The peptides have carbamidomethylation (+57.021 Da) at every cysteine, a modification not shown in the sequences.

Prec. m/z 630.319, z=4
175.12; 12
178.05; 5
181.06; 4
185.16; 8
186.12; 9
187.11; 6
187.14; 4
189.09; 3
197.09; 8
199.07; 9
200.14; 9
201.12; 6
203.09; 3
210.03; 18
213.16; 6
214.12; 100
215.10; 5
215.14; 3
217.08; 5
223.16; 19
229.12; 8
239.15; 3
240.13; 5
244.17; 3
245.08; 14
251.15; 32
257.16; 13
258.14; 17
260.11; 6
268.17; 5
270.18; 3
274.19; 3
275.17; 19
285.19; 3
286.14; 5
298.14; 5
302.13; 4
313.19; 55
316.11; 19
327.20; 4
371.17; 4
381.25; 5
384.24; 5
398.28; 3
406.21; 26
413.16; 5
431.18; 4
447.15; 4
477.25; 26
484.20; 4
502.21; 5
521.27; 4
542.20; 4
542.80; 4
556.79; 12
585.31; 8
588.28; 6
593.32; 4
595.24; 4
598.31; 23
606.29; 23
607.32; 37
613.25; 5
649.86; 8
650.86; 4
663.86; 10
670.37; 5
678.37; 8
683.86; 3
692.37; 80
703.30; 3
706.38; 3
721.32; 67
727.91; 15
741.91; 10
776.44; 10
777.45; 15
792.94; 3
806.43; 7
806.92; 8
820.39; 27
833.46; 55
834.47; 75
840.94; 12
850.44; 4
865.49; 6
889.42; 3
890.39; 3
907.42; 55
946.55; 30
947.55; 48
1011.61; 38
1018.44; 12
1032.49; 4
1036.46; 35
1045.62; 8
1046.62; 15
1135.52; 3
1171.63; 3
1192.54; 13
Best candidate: ARRPPMGAGFATLGVESVDEAMQK
Probability correct: 0.99
Modified residues: none
Theoretical neutral mass: 2517.2468 Da
Matched intensity: 43%
Bonds covered: 14 of 23
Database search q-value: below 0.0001
Source protein: Uncharacterized protein (LtaPh_1912651, A0A640KEC3)
Protein's organism: Leishmania tarentolae
Observed mass: 2517.247 Da
Stretches of unproven order: A1-R3, P4-F10, Q23-K24
Fragment ions: {"257.16": "y2-H2O", "258.14": "y2-NH3", "260.11": "int. MGA", "270.18": "int. LGV", "275.17": "y2", "286.14": "int. GVE", "302.13": "int. SVD", "316.11": "int. DEA", "384.24": "b3", "406.21": "y3", "431.18": "int. ESVD", "447.15": "int. DEAM", "477.25": "y4", "521.27": "b10^2", "556.79": "b11^2", "588.28": "y5-H2O", "598.31": "b12-H2O^2", "606.29": "y5", "607.32": "b12^2", "663.86": "b13^2", "683.86": "b14-NH3^2", "692.37": "b14^2", "703.30": "y6-H2O", "721.32": "y6", "741.91": "b15^2", "806.43": "b16^2", "820.39": "y7", "840.94": "b17-H2O^2", "889.42": "y8-H2O", "890.39": "y8-NH3", "907.42": "y8", "1018.44": "y9-H2O", "1036.46": "y9", "1135.52": "y10", "1192.54": "y11"}
Probably mixed in: VNVLGFGNALVR/2 at m/z 629.87, with y1 175.12, b2 214.12, y2 274.19, b3 313.19, y7 776.44, y8 833.46, y9 946.55, y10 1045.62

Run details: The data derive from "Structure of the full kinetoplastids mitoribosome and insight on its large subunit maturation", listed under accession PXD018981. Species in the dataset: Leishmania tarentolae and Trypanosoma cruzi cruzi. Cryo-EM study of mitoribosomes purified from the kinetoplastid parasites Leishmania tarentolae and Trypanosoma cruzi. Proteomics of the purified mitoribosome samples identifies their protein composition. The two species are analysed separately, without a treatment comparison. Proteolytic enzyme: trypsin. Instrument: Q Exactive; fragmentation: HCD.